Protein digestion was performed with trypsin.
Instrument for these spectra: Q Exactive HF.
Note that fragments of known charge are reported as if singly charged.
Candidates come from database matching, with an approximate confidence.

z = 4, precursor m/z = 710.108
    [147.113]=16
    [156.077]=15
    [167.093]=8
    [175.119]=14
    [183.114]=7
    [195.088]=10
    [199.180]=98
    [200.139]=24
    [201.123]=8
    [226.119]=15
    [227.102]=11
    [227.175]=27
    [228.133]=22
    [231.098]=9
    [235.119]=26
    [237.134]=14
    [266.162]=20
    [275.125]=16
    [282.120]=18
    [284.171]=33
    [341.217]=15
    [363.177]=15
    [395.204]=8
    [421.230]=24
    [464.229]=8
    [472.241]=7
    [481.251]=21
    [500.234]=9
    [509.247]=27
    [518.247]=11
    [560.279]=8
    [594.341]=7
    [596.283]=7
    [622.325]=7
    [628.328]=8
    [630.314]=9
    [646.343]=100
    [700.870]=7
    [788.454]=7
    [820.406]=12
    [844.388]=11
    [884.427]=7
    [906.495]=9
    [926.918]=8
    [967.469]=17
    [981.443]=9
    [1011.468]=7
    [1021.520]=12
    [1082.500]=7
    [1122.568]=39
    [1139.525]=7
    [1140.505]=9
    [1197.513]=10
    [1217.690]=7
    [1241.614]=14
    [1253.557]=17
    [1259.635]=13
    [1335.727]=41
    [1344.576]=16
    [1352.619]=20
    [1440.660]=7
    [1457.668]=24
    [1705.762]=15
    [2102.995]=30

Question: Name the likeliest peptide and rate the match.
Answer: LLNLSGHPEFEAGNVHTDFIPQHHK (very strong, 99%)

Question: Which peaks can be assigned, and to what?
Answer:
147.113 y1
167.093 internal-GH-CO
183.114 internal-LS-H2O
195.088 internal-GH
199.180 a2
200.139 internal-LN-CO
201.123 internal-LS
226.119 internal-PQ
227.102 internal-PE
227.175 b2
228.133 internal-LN
235.119 internal-HP
237.134 internal-VH
266.162 y2-H2O
275.125 internal-HH
282.120 internal-SGH
284.171 y2
341.217 b3
363.177 internal-PQH
395.204 internal-LSGH
421.230 y3
500.234 internal-PQHH
630.314 y10^2
646.343 y5
906.495 y7
1021.520 y8
1122.568 y9
1241.614 y10-H2O
1259.635 y10
2102.995 y18

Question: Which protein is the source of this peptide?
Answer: Methylcrotonoyl-CoA carboxylase subunit alpha, mitochondrial (MCCC1, Q96RQ3), residues 470 to 494.

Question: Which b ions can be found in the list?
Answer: b2 and b3.

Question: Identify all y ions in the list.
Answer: y1, y2, y3, y5, y7, y8, y9, y10 and y18.

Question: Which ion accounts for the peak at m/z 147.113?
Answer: Assignment for m/z 147.113: y1, i.e. the last residue (K), charge 1+.